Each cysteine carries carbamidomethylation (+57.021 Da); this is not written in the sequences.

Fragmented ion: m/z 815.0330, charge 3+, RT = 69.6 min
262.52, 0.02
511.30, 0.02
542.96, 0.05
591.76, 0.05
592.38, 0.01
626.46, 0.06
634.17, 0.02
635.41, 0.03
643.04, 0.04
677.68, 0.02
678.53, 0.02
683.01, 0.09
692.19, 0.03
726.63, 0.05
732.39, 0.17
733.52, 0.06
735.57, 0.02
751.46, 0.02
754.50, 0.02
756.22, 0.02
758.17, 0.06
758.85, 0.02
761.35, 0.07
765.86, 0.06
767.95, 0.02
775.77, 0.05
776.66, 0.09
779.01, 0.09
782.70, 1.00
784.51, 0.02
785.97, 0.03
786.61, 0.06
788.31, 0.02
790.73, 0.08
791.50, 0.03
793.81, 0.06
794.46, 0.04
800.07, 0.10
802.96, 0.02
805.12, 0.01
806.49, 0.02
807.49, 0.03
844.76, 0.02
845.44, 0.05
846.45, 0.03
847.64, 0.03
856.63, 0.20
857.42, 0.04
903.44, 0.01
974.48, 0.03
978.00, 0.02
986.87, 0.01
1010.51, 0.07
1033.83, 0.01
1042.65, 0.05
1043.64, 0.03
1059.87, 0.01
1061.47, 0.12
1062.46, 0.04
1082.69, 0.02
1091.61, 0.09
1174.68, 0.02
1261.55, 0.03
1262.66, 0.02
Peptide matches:
- RM[Oxidation]S[Phospho]REPTLDSISELPEEDSR, probability 75%
- RM[Oxidation]SREPT[Phospho]LDSISELPEEDSR, probability 20%
Positional isomers that this scan does not fully resolve.
Protein's organism: Mus musculus
Fragment matches (best match):
542.96	b9-H3PO4^2
591.76	b9^2
643.04	b11-H3PO4^2
683.01	b11-H2O^2
732.39	y6
733.52	y6 M+1
756.22	b5
782.70	precursor-H3PO4^3
800.07	b13^2
807.49	b14-H3PO4^2
845.44	y7
846.45	y7 M+1
974.48	y8
1042.65	b18-H3PO4^2
1061.47	y9
1062.46	y9 M+1
1091.61	b18^2
1174.68	y10
1261.55	y11
1262.66	y11 M+1

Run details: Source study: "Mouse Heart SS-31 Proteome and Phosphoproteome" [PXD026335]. Sample from Mus musculus. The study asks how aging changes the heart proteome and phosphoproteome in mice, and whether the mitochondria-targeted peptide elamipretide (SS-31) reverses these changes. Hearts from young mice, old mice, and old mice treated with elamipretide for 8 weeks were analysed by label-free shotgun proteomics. Sample details: material: heart; extract: phosphopeptide enrichment (Fe-IMAC); method: LTQ Orbitrap Velos, CID ion trap MS/MS. Proteins were proteolysed with trypsin. For these spectra the fragmentation method was CID. Fragment tolerance: 0.5 m/z.